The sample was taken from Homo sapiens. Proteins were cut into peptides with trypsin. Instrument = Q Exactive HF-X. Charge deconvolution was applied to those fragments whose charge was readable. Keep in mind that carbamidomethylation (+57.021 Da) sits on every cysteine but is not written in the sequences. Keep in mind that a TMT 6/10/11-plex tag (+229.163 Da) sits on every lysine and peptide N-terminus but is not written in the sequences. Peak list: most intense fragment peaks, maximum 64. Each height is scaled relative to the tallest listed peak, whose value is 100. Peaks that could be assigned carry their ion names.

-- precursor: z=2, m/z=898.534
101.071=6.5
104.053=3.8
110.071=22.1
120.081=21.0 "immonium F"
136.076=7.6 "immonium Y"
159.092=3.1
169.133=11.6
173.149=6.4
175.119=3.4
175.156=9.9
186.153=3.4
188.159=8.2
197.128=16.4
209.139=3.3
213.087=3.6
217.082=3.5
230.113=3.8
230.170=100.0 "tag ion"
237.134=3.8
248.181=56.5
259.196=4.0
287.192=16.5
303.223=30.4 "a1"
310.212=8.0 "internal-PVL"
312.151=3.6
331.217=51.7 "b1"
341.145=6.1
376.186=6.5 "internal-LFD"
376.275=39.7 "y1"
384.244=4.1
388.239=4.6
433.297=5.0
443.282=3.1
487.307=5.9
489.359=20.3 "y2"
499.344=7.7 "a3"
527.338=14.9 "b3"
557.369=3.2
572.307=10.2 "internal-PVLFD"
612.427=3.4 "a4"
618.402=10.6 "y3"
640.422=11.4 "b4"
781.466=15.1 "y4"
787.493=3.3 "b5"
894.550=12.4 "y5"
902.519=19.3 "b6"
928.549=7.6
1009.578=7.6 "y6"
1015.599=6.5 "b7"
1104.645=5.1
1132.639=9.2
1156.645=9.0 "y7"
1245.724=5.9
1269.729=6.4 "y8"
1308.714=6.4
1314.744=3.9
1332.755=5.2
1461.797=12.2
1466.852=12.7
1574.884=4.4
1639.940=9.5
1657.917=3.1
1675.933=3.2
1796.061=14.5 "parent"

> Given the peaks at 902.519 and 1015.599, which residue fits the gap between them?
Difference 113.080, in line with leucine or isoleucine (L/I) (residue mass 113.084).

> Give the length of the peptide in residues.
11 residues.

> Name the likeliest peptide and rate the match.
TPVLFDIYEIK
Est. probability: 99%

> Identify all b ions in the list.
b1, b3, b4, b5, b6 and b7.